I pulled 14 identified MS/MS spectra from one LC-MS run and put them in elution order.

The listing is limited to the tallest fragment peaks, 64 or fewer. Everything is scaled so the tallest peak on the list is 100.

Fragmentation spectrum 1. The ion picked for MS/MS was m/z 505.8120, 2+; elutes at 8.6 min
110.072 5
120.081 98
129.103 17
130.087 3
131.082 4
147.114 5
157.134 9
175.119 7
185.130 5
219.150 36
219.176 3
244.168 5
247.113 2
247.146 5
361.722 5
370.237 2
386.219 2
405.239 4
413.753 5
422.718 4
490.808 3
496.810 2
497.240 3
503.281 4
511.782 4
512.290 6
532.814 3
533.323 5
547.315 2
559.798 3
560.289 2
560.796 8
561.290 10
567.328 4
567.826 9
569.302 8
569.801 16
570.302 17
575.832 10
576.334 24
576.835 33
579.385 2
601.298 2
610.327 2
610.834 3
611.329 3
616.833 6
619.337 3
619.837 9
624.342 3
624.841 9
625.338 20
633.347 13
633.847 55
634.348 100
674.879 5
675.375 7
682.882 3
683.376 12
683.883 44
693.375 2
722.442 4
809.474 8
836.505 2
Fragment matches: y1 +R (175.12); y6++ (370.24); y7++ +S (413.75); b2 +AI (185.13); b8 (836.51); y6-NH3 (722.44); y6-NH3++ (361.72); y7-NH3 (809.47); y7-NH3++ (405.24); a2 (157.13); a3 (244.17); prec-H2O++ (496.81)
Candidate: AISPIRPTR (probable)
Chemical formula: C44H79N15O12
Theoretical neutral mass: 1009.6033 Da
Error: +6.1 ppm
Protein: Uncharacterized protein (DEACI_1095, A0A8S0WEY0)

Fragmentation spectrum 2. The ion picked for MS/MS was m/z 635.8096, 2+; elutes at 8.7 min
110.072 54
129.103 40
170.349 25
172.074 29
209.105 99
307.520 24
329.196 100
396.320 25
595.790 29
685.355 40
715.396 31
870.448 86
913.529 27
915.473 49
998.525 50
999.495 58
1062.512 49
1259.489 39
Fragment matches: y7 (715.40); y9 +AE (915.47); y10 +M[+15.9949] (1062.51); b2 +AH (209.11); Imm-H (110.07)
Candidate: AHM[+15.9949]AEAMVPAAR (probable)
Chemical formula: C52H87N17O16S2
Theoretical neutral mass: 1269.5958 Da
Error: +6.9 ppm
Protein: acetyl-CoA C-acetyltransferase (DEACI_1776, A0A8S0VWQ8)

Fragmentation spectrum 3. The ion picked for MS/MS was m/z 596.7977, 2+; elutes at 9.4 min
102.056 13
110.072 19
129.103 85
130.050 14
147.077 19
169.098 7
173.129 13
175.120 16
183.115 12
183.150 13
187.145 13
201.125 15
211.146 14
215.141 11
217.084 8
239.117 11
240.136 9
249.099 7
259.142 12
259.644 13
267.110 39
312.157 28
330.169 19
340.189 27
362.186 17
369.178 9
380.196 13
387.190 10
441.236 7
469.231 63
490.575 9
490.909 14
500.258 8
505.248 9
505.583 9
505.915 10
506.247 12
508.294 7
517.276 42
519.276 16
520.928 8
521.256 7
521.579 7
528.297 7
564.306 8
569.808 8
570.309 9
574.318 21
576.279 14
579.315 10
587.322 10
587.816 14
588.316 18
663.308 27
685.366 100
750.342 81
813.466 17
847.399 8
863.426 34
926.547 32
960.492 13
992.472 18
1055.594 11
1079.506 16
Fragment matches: y1 +R (175.12); y5 (576.28); y6 +S (663.31); y7 +S (750.34); y8 +L (863.43); y9 +E (992.47); y10 +S (1079.51); b2 +LS (201.13); b3 +E (330.17); b2-H2O (183.12); b3-H2O (312.16); a2 (173.13); Imm-E (102.06)
Candidate: LSELSSGTNER (secure)
Chemical formula: C47H81N15O21
Theoretical neutral mass: 1191.5731 Da
Error: +6.5 ppm
Protein: DNA repair protein RadA (DEACI_0693, A0A8S0WLK2)

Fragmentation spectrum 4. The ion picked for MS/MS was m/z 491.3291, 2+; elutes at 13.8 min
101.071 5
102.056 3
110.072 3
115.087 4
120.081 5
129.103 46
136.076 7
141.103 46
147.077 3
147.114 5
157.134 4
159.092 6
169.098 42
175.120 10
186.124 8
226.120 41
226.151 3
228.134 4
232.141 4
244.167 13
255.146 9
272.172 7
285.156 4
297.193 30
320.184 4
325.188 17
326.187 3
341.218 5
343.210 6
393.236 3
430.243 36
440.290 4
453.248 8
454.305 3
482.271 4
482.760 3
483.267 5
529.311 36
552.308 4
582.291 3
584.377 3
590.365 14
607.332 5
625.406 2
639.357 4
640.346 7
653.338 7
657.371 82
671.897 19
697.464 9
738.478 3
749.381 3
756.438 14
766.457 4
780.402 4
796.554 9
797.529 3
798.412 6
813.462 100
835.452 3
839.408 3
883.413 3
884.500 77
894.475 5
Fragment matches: y1 +K (147.11); y2 +P (244.17); y5 +QVL (584.38); y6 +L (697.46); b2 +GK (186.12); b6 (625.41); y1-H2O (129.10); y8-NH3++ (454.31); b2-NH3 (169.10); Imm-Q (101.07)
Candidate: GKVLQVLPK (probable)
Chemical formula: C46H84N12O11
Theoretical neutral mass: 980.6383 Da
Error: +5.5 ppm
Protein: Large ribosomal subunit protein uL24 (rplX, A0A8S0WEI2)

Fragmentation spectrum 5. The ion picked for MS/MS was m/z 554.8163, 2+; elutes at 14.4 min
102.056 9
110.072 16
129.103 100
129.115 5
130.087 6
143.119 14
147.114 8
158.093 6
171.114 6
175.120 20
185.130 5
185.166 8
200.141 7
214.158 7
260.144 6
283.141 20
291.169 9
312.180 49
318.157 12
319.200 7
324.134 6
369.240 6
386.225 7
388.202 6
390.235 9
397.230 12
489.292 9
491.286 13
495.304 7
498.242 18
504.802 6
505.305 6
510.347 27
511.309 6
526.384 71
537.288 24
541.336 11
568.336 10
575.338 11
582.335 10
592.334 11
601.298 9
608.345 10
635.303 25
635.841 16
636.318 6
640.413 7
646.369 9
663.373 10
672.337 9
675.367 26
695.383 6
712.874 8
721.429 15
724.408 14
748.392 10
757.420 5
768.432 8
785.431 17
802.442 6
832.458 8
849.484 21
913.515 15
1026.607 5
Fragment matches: y1 +K (147.11); y3 +SG (291.17); y4 +V (390.24); y6 +AF (608.35); y7 +I (721.43); y8 +Q (849.48); y9++ +K (489.29); b2 +MK (260.14); b3 +Q (388.20); y1-H2O (129.10); y1-NH3 (130.09); y8-NH3 (832.46)
Candidate: MKQIAFVSGK (probable)
Chemical formula: C50H85N13O13S
Theoretical neutral mass: 1107.6111 Da
Error: +6.3 ppm
Protein: CobQ/CobB/MinD/ParA nucleotide binding domain protein (DEACI_4122, A0A8S0WAB2)
Further peaks fit a co-eluting peptide: SLREDALKLHADHR (3+), giving y1 (175.12); y2 (312.18); y4 (498.24); b5 (601.30); y5 (635.30); b6 (672.34); y6 (748.39); b8 (913.52)

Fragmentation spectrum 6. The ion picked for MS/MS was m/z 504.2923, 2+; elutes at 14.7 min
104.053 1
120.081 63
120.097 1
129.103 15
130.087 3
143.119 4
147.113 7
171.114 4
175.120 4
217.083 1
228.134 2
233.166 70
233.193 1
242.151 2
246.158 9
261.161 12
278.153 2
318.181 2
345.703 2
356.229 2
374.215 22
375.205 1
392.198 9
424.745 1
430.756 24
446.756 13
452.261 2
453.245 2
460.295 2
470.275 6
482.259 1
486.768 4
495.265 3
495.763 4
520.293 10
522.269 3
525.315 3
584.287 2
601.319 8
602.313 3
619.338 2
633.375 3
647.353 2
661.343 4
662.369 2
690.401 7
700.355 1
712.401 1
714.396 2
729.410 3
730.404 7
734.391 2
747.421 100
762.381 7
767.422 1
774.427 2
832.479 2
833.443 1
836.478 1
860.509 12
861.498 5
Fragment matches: y1 +K (147.11); y2 +M (278.15); y3 +N (392.20); y4 +K (520.29); y5 +I (633.38); y6 +G (690.40); y6++ (345.70); y7 +G (747.42); y7++ (374.22); y8 +L (860.51); y8++ (430.76); b2 +FL (261.16); b3 +G (318.18); b4 +G (375.21); y1-H2O (129.10); y1-NH3 (130.09); b5-H2O (470.28); a2 (233.17); internal LG-CO (143.12); internal LG (171.11); internal LGG (228.13); internal IKN (356.23); Imm-M (104.05); Imm-F (120.08)
Candidate: FLGGIKNMK (secure)
Chemical formula: C46H78N12O11S
Theoretical neutral mass: 1006.5634 Da
Error: +6.6 ppm
Protein: Small ribosomal subunit protein uS2 (rpsB, A0A8S0Y3Y4)

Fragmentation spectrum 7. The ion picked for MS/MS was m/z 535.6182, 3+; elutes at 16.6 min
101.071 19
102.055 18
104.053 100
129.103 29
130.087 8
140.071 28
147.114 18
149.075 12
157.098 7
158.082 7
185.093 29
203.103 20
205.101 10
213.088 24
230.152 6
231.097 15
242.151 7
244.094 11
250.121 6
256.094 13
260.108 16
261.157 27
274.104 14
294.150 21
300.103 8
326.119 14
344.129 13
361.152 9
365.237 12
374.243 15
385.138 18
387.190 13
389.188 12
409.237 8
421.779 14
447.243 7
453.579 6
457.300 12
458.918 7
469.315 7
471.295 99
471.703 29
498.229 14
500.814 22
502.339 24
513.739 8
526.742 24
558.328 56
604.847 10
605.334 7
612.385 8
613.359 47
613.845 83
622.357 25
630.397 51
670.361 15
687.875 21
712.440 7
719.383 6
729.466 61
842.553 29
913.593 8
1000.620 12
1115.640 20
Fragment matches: y1 +K (147.11); y2 +N (261.16); y3 +I (374.24); y4 +K (502.34); y5 +Q (630.40); y6 +V (729.47); y6++ (365.24); y7 +L (842.55); y7++ (421.78); y8 +A (913.59); y8++ (457.30); y9 +S (1000.62); y9++ (500.81); y10 +D (1115.64); y10++ (558.33); y11++ +Q (622.36); y12++ +M (687.88); y12+++ (458.92); b2 +ET (231.10); y1-H2O (129.10); y1-NH3 (130.09); y6-NH3 (712.44); y11-NH3++ (613.85); b2-H2O (213.09); b3-H2O (344.13); a1 (102.06); a2 (203.10); internal QD (244.09); internal DSA-H2O (256.09); internal MQ (260.11); internal DSA (274.10); internal DSAL (387.19); internal LVQK (469.32); Imm-Q (101.07); Imm-M (104.05)
Candidate: ETMQDSALVQKINK (secure)
Chemical formula: C67H117N19O24S
Theoretical neutral mass: 1603.8240 Da
Error: +5.5 ppm
Protein: Chaperone protein HtpG (htpG, A0A8S0XBU3)

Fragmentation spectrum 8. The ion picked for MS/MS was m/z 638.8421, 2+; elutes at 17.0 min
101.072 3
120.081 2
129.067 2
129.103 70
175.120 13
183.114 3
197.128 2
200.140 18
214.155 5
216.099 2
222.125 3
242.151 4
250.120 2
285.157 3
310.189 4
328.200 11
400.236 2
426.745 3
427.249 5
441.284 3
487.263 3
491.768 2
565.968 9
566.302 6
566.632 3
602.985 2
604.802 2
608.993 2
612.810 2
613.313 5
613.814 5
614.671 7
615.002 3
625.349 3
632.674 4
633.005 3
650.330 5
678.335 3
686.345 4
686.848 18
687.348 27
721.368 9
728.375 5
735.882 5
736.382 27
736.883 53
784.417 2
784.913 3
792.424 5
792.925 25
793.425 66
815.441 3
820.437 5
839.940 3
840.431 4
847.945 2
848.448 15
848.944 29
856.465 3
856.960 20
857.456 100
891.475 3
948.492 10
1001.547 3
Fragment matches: y1 +R (175.12); y3 +PQ (400.24); y4 +S (487.26); y5 +Y (650.33); y6 +A (721.37); y7 +V (820.44); y8 +A (891.48); y9 +G (948.49); b2 +GA (129.07); b3 +S (216.10); y11-NH3++ (566.30); a2 (101.07)
Candidate: GASLGAVAYSPQR (probable)
Chemical formula: C55H89N17O18
Theoretical neutral mass: 1275.6571 Da
Error: +9.8 ppm
Protein: Formate dehydrogenase subunit alpha (DEACI_2867, A0A8S0WPV3)

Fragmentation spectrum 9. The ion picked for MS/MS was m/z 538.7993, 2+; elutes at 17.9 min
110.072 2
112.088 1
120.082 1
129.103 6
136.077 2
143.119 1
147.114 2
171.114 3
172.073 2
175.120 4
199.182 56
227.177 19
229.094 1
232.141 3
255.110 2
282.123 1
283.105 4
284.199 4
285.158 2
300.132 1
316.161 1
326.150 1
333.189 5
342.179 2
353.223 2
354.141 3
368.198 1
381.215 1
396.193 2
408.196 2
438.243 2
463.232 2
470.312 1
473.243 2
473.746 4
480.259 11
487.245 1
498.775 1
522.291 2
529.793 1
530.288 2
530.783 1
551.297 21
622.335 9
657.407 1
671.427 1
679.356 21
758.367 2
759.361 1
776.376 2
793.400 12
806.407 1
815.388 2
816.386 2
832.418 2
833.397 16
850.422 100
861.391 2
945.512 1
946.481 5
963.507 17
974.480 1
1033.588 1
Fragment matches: y1 +R (175.12); y2 +G (232.14); y3 +T (333.19); y4 +F (480.26); y5 +A (551.30); y6 +A (622.34); y7 +G (679.36); y8 +N (793.40); y9 +G (850.42); y10 +L (963.51); b2 +IL (227.18); b3 +G (284.20); y3-NH3 (316.16); y4-NH3 (463.23); y8-NH3 (776.38); y9-H2O (832.42); y9-NH3 (833.40); y10-NH3 (946.48); y10-NH3++ (473.75); b4-NH3 (381.22); a2 (199.18); prec-H2O++ (529.79); prec-NH3++ (530.29); internal LG-CO (143.12); internal LG (171.11); internal GN (172.07); internal GNG (229.09); internal LGN (285.16); internal GNGA (300.13); internal LGNG (342.18); Imm-R-NH3 (112.09); Imm-F (120.08)
Candidate: ILGNGAAFTGR (secure)
Chemical formula: C47H77N15O14
Theoretical neutral mass: 1075.5774 Da
Error: +6.1 ppm
Protein: Aldehyde ferredoxin oxidoreductase (DEACI_1412, A0A8S0WN67)

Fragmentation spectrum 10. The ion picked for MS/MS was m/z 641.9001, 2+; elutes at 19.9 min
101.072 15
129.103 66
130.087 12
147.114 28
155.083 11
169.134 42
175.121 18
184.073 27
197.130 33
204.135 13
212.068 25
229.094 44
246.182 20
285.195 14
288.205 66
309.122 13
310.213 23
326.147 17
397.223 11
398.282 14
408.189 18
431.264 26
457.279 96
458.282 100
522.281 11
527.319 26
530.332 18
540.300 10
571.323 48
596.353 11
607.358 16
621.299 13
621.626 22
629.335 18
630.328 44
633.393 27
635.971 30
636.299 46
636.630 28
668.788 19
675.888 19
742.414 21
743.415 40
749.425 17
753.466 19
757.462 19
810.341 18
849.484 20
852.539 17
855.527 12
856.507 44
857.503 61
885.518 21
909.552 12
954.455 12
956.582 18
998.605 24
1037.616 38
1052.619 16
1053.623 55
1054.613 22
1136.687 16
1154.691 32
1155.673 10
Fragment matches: y1 +K (147.11); y2 +V (246.18); y4 +GQ (431.26); y5 +V (530.33); y7 +QV (757.46); y8 +Q (885.52); y9 +L (998.61); y11 +GV (1154.69); b3 +KGV (285.20); b4 +L (398.28); b7 +QQV (753.47); b8 +V (852.54); b9 +G (909.55); b10 +Q (1037.62); b11 +V (1136.69); y1-H2O (129.10); y1-NH3 (130.09); Imm-Q (101.07)
Candidate: KGVLQQVVGQVK (secure)
Chemical formula: C57H103N17O16
Theoretical neutral mass: 1281.7769 Da
Error: +6.8 ppm
Protein: ABC transporter (DEACI_2835, A0A8S0WGT0)

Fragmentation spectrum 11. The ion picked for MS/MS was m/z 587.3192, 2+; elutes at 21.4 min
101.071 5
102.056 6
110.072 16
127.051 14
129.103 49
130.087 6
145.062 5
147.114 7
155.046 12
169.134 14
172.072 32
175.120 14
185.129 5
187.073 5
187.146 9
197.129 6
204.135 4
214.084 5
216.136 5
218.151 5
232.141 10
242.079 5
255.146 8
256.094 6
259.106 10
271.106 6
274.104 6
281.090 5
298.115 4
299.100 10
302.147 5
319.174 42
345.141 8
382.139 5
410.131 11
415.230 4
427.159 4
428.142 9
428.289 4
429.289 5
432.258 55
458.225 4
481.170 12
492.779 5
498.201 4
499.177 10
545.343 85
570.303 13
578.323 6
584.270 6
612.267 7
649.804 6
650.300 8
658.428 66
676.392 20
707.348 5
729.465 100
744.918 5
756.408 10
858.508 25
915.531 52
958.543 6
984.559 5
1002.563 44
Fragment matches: y1 +R (175.12); y2 +G (232.14); y3 +S (319.17); y4 +L (432.26); y5 +L (545.34); y6 +L (658.43); y7 +A (729.47); y8 +E (858.51); y9 +G (915.53); y10 +S (1002.56); b2 +GN (172.07); b3 +S (259.11); y3-NH3 (302.15); y4-NH3 (415.23); y10-H2O (984.56); y10-H2O++ (492.78); b2-NH3 (155.05); b3-NH3 (242.08); b4-H2O (298.12); b4-NH3 (299.10); b5-H2O (427.16); b5-NH3 (428.14); b6-H2O (498.20); b6-NH3 (499.18); b7-NH3 (612.27); internal SG-H2O (127.05); internal SG (145.06); internal AL (185.13); internal GE (187.07); internal SGE-H2O (256.09); internal SGE (274.10); internal SGEA (345.14); Imm-E (102.06)
Candidate: GNSGEALLLSGR (secure)
Chemical formula: C48H84N16O18
Theoretical neutral mass: 1172.6149 Da
Error: +7.6 ppm
Protein: Coenzyme A disulfide reductase (DEACI_2816, A0A8S0Y3U5)

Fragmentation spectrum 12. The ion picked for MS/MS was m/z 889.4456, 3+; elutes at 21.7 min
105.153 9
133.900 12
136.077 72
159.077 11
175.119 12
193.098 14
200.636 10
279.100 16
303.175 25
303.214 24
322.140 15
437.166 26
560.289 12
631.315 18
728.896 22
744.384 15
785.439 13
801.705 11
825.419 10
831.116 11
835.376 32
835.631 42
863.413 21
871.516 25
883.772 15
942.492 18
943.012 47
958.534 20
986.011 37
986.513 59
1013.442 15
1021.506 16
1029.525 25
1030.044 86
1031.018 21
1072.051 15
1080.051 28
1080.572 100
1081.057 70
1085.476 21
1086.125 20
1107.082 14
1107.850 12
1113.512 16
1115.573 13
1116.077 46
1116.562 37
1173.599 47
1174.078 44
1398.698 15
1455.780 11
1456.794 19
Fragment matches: y1 +R (175.12); y2 +Q (303.18); y5 +EAG (560.29); y6 +A (631.32); y9 +TLL (958.53); y14 (1455.78); y19++ (942.49); y20++ +S (986.01); y21++ +S (1029.53); y22++ +T (1080.05); y23++ +A (1115.57); b2 +TG (159.08); b3 +Y (322.14); b4 +D (437.17); y23-NH3++ (1107.08); b25-NH3++ (1174.08); prec-NH3+++ (883.77); Imm-Y (136.08); y20++ 13C (986.51)
Candidate: TGYDATSSGGSNLGPTNKTLLAEAGQR (secure)
Chemical formula: C110H180N34O43
Theoretical neutral mass: 2665.2944 Da
Error: +7.7 ppm
Protein: Potassium-transporting ATPase KdpC subunit (kdpC, A0A8S0VXW0)

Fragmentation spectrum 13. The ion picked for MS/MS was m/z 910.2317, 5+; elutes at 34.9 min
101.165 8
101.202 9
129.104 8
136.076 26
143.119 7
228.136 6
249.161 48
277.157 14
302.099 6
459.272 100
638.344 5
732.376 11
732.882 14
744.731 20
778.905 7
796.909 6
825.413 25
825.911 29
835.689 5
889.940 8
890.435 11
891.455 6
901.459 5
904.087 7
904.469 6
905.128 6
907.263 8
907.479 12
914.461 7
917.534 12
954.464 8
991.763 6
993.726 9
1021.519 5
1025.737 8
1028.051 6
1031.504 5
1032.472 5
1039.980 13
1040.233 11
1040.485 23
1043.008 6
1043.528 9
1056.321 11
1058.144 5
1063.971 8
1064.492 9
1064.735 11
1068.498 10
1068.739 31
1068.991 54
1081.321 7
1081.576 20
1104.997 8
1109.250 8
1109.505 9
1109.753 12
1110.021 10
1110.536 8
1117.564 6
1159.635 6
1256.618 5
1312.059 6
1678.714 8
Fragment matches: y7 (917.53); y7++ (459.27); y11++ (638.34); y13++ +GM (732.38); y14++ +E (796.91); y15++ +G (825.41); y16++ +E (889.94); y17++ +E (954.46); y20++ +EGD (1105.00); b2 +LY (277.16); b18++ (1040.49); b18-H2O++ (1031.50); b23-NH3++ (1312.06); a2 (249.16); internal DGE (302.10); Imm-Y (136.08); y13++ 13C (732.88); y15++ 13C (825.91); y16++ 13C (890.44)
Candidate: LYDGEDVEGFNQKDLKDLMQEGDEEGEGMSGVDPRYVINR (probable)
Chemical formula: C192H296N52O72S2
Theoretical neutral mass: 4546.0541 Da
Error: +15.0 ppm
Protein: PrkA serine protein kinase C-terminal domain (DEACI_1900, A0A8S0XBH5)

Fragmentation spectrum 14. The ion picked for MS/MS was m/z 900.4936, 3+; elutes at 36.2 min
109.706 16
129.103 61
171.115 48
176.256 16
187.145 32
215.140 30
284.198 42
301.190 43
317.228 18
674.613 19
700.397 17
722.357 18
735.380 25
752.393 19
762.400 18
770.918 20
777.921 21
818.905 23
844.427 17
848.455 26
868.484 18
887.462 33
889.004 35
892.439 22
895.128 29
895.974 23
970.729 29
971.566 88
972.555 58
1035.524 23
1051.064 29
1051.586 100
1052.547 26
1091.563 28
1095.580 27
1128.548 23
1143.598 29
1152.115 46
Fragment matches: y3 +PGK (301.19); y7 (735.38); y8 +L (848.46); y14++ (752.39); b2 +TL (215.14); b6 (700.40); b9 +ASL (971.57); b14++ (777.92); y1-H2O (129.10); b10-NH3 (1051.59); b16-NH3++ (868.48); a2 (187.15)
Candidate: TLEISRASLPQTQEVVVLEFSAPGK (probable)
Chemical formula: C120H199N31O39
Theoretical neutral mass: 2698.4541 Da
Error: +1.8 ppm
Protein: Beta-lactamase superfamily domain protein (DEACI_2093, A0A8S0XBM9)

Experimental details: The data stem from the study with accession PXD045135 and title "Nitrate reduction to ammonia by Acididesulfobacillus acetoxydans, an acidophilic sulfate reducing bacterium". Sampled organism(s): Acididesulfobacillus acetoxydans. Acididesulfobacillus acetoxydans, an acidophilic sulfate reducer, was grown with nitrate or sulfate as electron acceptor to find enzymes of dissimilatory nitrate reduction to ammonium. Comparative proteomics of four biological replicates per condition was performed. Proteins were digested with trypsin. The measurements used Orbitrap Exploris 480 as the mass spectrometer and HCD for fragmentation.